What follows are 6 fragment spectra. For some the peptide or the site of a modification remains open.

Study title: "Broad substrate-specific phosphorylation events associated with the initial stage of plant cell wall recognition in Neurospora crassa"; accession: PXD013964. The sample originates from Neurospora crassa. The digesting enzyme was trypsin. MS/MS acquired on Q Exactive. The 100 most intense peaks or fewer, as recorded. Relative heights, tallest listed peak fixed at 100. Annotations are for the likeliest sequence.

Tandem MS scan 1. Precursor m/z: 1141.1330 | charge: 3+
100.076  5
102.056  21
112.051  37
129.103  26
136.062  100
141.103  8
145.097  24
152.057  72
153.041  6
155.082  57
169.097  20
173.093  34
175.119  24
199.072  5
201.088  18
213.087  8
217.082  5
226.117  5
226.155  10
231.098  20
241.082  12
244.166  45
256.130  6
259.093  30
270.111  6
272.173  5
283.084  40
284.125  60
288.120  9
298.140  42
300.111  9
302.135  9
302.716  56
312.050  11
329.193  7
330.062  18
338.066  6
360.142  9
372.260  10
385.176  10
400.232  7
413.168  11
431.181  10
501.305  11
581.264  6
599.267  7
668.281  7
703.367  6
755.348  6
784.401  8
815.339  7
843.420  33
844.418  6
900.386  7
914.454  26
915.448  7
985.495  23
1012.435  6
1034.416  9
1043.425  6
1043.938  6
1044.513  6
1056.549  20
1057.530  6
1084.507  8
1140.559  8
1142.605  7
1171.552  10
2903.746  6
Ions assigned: y2 244.166 | y3 372.260 | y4 501.305 | y6 703.367 | y9 1012.435 | b2 173.093 | b3 302.135 | b4 431.181 | b6 599.267 | b8 815.339 | y1-H2O 129.103 | y2-H2O 226.155 | y8-H3PO4 843.420 | y9-H3PO4 914.454 | y10-H3PO4 985.495 | y11-H3PO4 1056.549 | y12-H3PO4 1171.552 | b2-H2O 155.082 | b3-H2O 284.125 | b4-H2O 413.168 | b6-H2O 581.264 | a2 145.097 | int AES-H2O 270.111 | int AES 288.120 | int EPA 298.140 | int TEE 360.142 | immonium E 102.056 | y8-H3PO4 iso1 844.418
Leading candidate: ATEEPAESAETVDTM(ox)DTTADADAAAAS(ph)SDEKPK
Est. probability: 80%
Could also be: ATEEPAESAETVDTM(ox)DTTADADAAAASS(ph)DEKPK, 5%
Localization is not certain.

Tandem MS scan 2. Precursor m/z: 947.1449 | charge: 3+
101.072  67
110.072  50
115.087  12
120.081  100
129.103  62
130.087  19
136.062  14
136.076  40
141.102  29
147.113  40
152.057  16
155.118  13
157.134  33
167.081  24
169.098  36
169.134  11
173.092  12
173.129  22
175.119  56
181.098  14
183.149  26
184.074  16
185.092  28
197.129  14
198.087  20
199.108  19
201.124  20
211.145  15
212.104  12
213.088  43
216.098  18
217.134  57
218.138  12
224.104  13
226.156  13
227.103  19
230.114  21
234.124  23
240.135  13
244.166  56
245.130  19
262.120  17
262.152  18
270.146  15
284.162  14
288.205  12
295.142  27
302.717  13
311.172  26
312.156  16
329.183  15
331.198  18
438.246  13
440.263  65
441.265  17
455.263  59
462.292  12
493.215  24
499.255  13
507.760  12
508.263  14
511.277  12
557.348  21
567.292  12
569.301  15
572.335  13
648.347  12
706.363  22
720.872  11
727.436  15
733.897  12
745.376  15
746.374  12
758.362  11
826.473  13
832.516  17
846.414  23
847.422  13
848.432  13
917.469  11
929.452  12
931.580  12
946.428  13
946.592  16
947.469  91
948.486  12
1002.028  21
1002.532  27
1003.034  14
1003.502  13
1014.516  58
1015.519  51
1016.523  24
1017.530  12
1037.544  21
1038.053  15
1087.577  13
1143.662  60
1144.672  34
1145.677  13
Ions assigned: y1 147.113 | y4 462.292 | y8 832.516 | y9 931.580 | y11 1143.662 | y11++ 572.335 | b2 201.124 | b3 329.183 | y1-H2O 129.103 | y1-NH3 130.087 | b3-H2O 311.172 | b3-NH3 312.156 | a2 173.129 | immonium Q 101.072 | y11 iso1 1144.672 | y11 iso2 1145.677
Leading candidate: LSQPSSS(ph)PSSLDTQSIPDVGSILTTLK isolated at M+1
Est. probability: 40%
Could also be: LSQPSSSPSSLDTQS(ph)IPDVGSILTTLK isolated at M+1, 15%; LSQPSS(ph)SPSSLDTQSIPDVGSILTTLK isolated at M+1, 10%; LSQPSSSPSSLDT(ph)QSIPDVGSILTTLK isolated at M+1, 5%; anything else, 30%
Localization is not certain.

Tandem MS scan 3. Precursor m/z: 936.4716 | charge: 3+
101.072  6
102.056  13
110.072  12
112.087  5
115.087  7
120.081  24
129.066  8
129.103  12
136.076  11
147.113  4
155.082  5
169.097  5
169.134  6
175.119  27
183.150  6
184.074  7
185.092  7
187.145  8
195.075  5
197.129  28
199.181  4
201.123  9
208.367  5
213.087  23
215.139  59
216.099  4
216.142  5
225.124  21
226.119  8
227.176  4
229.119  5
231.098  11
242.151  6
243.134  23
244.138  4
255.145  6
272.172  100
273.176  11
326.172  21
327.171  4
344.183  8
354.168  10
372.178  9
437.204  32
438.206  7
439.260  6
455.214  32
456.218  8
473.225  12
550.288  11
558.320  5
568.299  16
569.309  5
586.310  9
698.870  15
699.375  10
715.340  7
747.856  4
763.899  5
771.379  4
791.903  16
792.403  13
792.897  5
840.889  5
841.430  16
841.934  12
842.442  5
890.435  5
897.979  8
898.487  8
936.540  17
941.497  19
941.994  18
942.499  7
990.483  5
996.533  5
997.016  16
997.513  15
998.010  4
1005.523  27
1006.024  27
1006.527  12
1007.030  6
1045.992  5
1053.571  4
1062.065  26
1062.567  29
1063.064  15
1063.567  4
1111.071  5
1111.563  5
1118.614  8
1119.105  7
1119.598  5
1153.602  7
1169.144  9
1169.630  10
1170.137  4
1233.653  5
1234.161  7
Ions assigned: y1 175.119 | y2 272.172 | y14++ 747.856 | y16++ 840.889 | y19++ 990.483 | b2 243.134 | b3 372.178 | b4 473.225 | b5 586.310 | y2-NH3 255.145 | y8-H3PO4 771.379 | y12-H3PO4 1153.602 | y14-H3PO4++ 698.870 | y16-H3PO4++ 791.903 | y17-H3PO4++ 841.430 | y18-H3PO4++ 897.979 | y19-H3PO4++ 941.497 | y20-H3PO4++ 1005.523 | y20-NH3++ 1045.992 | y21-H3PO4++ 1062.065 | y24-H3PO4++ 1233.653 | b2-H2O 225.124 | b3-H2O 354.168 | b4-H2O 455.214 | b5-H2O 568.299 | a1 102.056 | a2 215.139 | a3 344.183 | int GA 129.066 | int PV-CO 169.134 | int PV 197.129 | int LI-CO 199.181 | int SL 201.123 | int ET-H2O 213.087 | int QS 216.099 | int LI 227.176 | int ET 231.098 | int IQ 242.151 | immonium Q 101.072 | immonium R-NH3 112.087 | a2 iso1 216.142 | b2 iso1 244.138 | y2 iso1 273.176 | b4-H2O iso1 456.218 | y14-H3PO4++ iso1 699.375 | y16-H3PO4++ iso1 792.403 | y17-H3PO4++ iso1 841.934 | y17-H3PO4++ iso2 842.442 | y18-H3PO4++ iso1 898.487 | y19-H3PO4++ iso1 941.994 | y19-H3PO4++ iso2 942.499 | y20-H3PO4++ iso1 1006.024 | y20-H3PO4++ iso2 1006.527 | y20-H3PO4++ iso3 1007.030 | y21-H3PO4++ iso1 1062.567 | y21-H3PO4++ iso2 1063.064 | y21-H3PO4++ iso3 1063.567 | y24-H3PO4++ iso1 1234.161
Leading candidate: EIETLIQSLVGESRPVSVSTGANS(ph)PR isolated at M+1
Est. probability: 75%
Could also be: EIETLIQSLVGESRPVSVS(ph)TGANSPR isolated at M+1, 10%; EIETLIQSLVGESRPVSVST(ph)GANSPR isolated at M+1, 5%
Localization is not certain.

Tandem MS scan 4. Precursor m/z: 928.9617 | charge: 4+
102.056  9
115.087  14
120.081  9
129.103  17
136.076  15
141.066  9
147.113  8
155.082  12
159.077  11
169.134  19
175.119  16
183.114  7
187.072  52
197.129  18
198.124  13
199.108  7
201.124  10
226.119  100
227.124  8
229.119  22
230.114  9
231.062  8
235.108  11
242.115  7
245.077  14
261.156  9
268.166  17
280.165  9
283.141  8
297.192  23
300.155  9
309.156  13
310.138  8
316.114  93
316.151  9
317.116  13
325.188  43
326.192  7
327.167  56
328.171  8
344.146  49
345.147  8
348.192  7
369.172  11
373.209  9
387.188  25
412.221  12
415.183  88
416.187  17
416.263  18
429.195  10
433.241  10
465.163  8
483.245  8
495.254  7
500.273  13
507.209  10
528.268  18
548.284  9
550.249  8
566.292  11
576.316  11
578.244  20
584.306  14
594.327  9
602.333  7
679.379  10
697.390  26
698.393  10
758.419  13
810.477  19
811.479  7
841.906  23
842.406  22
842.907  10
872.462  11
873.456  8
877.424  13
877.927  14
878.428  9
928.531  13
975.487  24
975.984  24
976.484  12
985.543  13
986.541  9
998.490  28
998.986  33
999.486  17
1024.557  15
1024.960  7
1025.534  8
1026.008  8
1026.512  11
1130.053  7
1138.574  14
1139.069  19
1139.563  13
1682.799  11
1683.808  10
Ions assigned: y1 147.113 | y2 261.156 | y4 433.241 | b2 187.072 | b3 316.114 | b4 415.183 | b5 528.268 | y1-H2O 129.103 | y10-H3PO4 1024.557 | y16-H3PO4 1682.799 | y16-H3PO4++ 841.906 | y17-H3PO4++ 877.424 | y19-H3PO4++ 975.487 | y20-H3PO4++ 1026.008 | a2 159.077 | a4 387.188 | a5 500.273 | int PGA 226.119 | int IPG 268.166 | int PQT-H2O 309.156 | int PGAV 325.188 | int PQT 327.167 | int DEV 344.146 | int STAL 373.209 | int PGAVS 412.221 | int PQTPVA 594.327 | immonium E 102.056 | int PGA iso1 227.124 | b3 iso1 317.116 | int PGAV iso1 326.192 | int PQT iso1 328.171 | int DEV iso1 345.147 | b4 iso1 416.187 | y16-H3PO4++ iso1 842.406 | y16-H3PO4++ iso2 842.907 | y17-H3PO4++ iso1 877.927 | y17-H3PO4++ iso2 878.428 | y19-H3PO4++ iso1 975.984 | y19-H3PO4++ iso2 976.484 | y20-H3PO4++ iso1 1026.512 | y16-H3PO4 iso1 1683.808
Leading candidate: ADEVIPGAVSTALLPQTPVAPESESEPSRPAT(ph)ATNK isolated at M+2
Est. probability: 30%
Could also be: ADEVIPGAVSTALLPQTPVAPES(ph)ESEPSRPATATNK isolated at M+2, 25%; ADEVIPGAVSTALLPQTPVAPESES(ph)EPSRPATATNK isolated at M+2, 20%; ADEVIPGAVSTALLPQTPVAPESESEPS(ph)RPATATNK isolated at M+2, 15%
Localization is not certain.

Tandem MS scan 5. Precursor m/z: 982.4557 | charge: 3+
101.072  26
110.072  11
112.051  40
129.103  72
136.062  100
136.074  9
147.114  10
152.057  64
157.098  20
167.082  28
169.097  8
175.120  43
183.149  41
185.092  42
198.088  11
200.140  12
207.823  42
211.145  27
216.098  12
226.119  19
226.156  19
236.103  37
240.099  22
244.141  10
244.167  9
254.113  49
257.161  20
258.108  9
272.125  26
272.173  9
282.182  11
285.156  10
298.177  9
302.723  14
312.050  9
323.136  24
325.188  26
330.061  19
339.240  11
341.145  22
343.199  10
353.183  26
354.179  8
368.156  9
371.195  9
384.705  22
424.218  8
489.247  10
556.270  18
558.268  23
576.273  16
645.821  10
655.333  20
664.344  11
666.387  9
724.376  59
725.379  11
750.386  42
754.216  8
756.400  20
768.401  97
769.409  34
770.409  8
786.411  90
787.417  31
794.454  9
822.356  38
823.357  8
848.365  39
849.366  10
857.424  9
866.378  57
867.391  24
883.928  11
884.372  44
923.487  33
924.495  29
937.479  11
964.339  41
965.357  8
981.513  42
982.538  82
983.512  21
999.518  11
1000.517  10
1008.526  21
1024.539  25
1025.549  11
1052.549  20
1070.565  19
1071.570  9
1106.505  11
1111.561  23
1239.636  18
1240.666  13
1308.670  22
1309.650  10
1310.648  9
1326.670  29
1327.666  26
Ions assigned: y1 175.120 | y8 884.372 | b2 226.156 | b3 339.240 | b6 666.387 | b7 794.454 | b8 923.487 | b9 1024.539 | b10 1111.561 | b11 1239.636 | b12 1326.670 | y2-H3PO4 244.141 | y5-H3PO4 489.247 | y6-H3PO4 576.273 | y8-H3PO4 786.411 | y8-H2O 866.378 | y11-H3PO4 999.518 | y12-H3PO4 1070.565 | b6-NH3++ 325.188 | b12-H2O 1308.670 | b12-NH3 1309.650 | b12-NH3++ 655.333 | int SPS-H2O 254.113 | int SPS 272.125 | int PLA 282.182 | int VAGG 285.156 | int PLS 298.177 | immonium Q 101.072 | y8-H3PO4 iso1 787.417 | b8 iso1 924.495 | y11-H3PO4 iso1 1000.517 | b9 iso1 1025.549 | y12-H3PO4 iso1 1071.570 | b12-NH3 iso1 1310.648 | b12 iso1 1327.666
Leading candidate: KPLAQQQETSQSPSS(ph)VAGGVPLSGTSS(ph)R isolated at M+1
Est. probability: 30%
Could also be: KPLAQQQETSQSPSS(ph)VAGGVPLSGT(ph)SSR isolated at M+1, 20%; KPLAQQQETSQSPSS(ph)VAGGVPLS(ph)GTSSR isolated at M+1, 15%; KPLAQQQETSQSPS(ph)SVAGGVPLSGTSS(ph)R isolated at M+1, 10%; anything else, 25%
Localization is not certain.

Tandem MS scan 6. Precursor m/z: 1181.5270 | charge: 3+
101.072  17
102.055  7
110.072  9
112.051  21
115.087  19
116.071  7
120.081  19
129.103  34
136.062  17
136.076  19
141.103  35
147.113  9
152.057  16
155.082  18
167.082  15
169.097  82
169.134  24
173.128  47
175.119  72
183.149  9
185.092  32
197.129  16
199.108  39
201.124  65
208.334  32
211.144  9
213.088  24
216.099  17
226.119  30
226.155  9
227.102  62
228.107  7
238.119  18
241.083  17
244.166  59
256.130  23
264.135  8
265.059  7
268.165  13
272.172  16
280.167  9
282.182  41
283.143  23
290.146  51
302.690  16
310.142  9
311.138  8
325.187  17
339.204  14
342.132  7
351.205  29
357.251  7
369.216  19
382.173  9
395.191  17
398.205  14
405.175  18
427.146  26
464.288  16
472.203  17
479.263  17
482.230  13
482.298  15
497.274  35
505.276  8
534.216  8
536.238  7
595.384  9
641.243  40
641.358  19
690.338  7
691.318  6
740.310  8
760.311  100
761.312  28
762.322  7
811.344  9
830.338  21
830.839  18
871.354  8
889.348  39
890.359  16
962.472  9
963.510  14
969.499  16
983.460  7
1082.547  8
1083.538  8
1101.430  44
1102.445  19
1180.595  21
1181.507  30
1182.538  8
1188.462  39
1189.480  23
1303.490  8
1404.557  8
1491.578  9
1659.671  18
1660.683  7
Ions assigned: y1 175.119 | y2 290.146 | y3 405.175 | y4 534.216 | y6 760.311 | y7 889.348 | y9 1101.430 | y10 1188.462 | y11 1303.490 | y12 1404.557 | y13 1491.578 | y15 1659.671 | y15++ 830.338 | b2 201.124 | b5 482.298 | b6 595.384 | y7-H2O 871.354 | b5-H2O 464.288 | b9-H2O 969.499 | a2 173.128 | int PAS-H2O 238.119 | int PAS 256.130 | int PVA 268.165 | int LPA 282.182 | int QPV 325.187 | int PVAA 339.204 | int PDE 342.132 | int PEPA 395.191 | int PASTD 472.203 | immonium Q 101.072 | immonium E 102.055 | y6 iso1 761.312 | y6 iso2 762.322 | y15++ iso1 830.839 | y7 iso1 890.359 | y15 iso1 1660.683
Leading candidate: SLLPALS(ph)QPVAATTPEPEPASTDSPDEPEEDDR isolated at M+1
Est. probability: 65%
Could also be: SLLPALSQPVAATT(ph)PEPEPASTDSPDEPEEDDR isolated at M+1, 15%; SLLPALSQPVAAT(ph)TPEPEPASTDSPDEPEEDDR isolated at M+1, 10%; SLLPALS(ph)Q(deam)PVAATTPEPEPASTDSPDEPEEDDR, 5%